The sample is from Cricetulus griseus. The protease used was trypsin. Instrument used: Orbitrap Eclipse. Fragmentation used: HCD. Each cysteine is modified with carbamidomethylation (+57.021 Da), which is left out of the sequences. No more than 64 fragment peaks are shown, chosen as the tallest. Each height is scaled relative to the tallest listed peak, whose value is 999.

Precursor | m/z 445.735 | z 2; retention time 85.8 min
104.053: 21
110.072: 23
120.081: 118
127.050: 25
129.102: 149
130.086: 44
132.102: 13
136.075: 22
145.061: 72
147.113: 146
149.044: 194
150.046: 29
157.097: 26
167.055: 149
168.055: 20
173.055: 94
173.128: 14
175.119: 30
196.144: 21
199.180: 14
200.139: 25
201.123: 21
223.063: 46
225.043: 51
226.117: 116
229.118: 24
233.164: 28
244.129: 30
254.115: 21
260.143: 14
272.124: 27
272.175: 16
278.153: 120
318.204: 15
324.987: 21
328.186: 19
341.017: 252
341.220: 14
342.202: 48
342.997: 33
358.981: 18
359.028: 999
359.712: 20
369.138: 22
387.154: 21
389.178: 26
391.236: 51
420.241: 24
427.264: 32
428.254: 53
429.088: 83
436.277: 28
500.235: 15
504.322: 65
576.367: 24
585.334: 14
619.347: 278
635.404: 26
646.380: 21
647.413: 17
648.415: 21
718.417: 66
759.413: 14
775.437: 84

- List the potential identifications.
  DGVDKFPI
Posterior probability: 98%
Other candidates: none close

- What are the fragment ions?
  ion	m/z
imm. F	120.081
y(1)	132.102
a(2)	145.061
b(2)	173.055
a(3)	244.129
b(3)-H2O	254.115
b(3)	272.124
y(6)^2	359.712
b(4)-H2O	369.138
b(4)	387.154
y(4)	504.322
y(5)	619.347
y(6)	718.417
y(7)	775.437

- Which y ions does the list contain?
  y1, y4, y5, y6 and y7.